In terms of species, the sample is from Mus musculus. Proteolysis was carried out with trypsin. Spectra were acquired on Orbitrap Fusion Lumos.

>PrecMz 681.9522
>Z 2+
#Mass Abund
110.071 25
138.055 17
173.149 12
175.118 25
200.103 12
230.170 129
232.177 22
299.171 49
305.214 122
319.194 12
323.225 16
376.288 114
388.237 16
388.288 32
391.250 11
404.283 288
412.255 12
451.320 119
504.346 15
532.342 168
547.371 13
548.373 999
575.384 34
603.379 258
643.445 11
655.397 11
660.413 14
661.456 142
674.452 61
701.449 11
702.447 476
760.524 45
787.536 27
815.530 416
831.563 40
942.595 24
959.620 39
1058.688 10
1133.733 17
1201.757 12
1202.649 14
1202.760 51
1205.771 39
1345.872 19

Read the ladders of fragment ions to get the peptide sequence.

Precursor record: m/z 681.9522 | charge 2+ | neutral mass 1361.890 Da.

The y series goes from the C-terminus, and its starting value is water plus a proton (19.018):
y1 451.320: +432.302 = K(+304.21)
y2 548.373: +97.053 = P
y3 661.456: +113.083 = L/I
y4 760.524: +99.068 = V
y5 831.563: +71.039 = A
y6 959.620: +128.057 = Q
From the last y ion to the whole peptide (MH+): 403.28 = V with the terminal +304.21

Here is the b series, read from the N-terminus and starting from a proton (1.007):
b1 404.283: +403.276 = V with the terminal +304.21
b2 532.342: +128.059 = Q
b3 603.379: +71.037 = A
b4 702.447: +99.068 = V
b5 815.530: +113.083 = L/I
Gap from the last b ion to MH+ - H2O: 529.36 = possibly K(+304.21) + P (order not shown)

The peptide matched here is (+304.21)-VQAVIPK(+304.21); its mass is calculated as 1361.889 Da. Caveat: nothing in these steps tells L from I.

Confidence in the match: 99%
Matched peaks:
200.103: internal QA
299.171: internal QAV
305.214: cleaved tag
376.288: a1
404.283: b1
412.255: internal QAVI
451.320: y1
504.346: a2
532.342: b2
548.373: y2
575.384: a3
603.379: b3
643.445: y3-H2O
661.456: y3
674.452: a4
702.447: b4
760.524: y4
787.536: a5
815.530: b5
831.563: y5
942.595: y6-NH3
959.620: y6